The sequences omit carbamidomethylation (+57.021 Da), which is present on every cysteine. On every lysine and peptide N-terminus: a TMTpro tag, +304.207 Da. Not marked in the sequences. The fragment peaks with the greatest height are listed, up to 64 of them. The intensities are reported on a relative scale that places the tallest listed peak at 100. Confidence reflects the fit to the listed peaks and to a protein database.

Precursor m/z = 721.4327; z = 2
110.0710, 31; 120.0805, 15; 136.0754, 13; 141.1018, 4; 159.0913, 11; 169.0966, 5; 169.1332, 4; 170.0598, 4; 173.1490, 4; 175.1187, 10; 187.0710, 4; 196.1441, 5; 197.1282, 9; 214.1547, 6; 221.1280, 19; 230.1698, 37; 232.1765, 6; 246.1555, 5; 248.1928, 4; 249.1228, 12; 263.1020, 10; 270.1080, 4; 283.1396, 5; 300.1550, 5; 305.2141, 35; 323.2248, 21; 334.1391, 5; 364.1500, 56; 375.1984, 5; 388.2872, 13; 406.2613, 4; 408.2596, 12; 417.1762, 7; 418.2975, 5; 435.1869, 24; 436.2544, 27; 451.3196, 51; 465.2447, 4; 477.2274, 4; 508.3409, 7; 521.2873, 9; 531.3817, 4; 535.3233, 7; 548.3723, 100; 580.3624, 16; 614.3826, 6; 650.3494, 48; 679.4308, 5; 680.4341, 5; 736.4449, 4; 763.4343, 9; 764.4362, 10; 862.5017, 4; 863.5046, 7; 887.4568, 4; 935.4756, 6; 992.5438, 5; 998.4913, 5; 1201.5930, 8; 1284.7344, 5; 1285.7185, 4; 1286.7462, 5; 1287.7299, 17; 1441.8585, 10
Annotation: 451.32 y1+, 580.36 y2+, 679.43 y3+, 436.25 b1+, 535.32 b2+, 650.35 b3+, 763.43 b4+, 862.50 b5+, 408.26 a1+, 1441.86 precursor+, 305.21 tag ion
Likeliest peptide: MVDIVEK
Posterior probability: 98%
Modified residues: only the fixed ones; Formula: C52[13C]14H114N10[15N]4O18S; Theoretical neutral mass: 1440.8507 Da; Precursor mass error: +0.1 ppm; Matched intensity: 28%; Bonds covered: 6 of 6; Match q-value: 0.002; Source protein: DNA replication licensing factor MCM7 (Mcm7, Q61881); Organism: Mus musculus

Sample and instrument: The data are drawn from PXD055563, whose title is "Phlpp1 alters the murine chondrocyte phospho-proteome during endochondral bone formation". Material from Mus musculus was analysed. The protease here was trypsin. Data acquired on Orbitrap Fusion Lumos.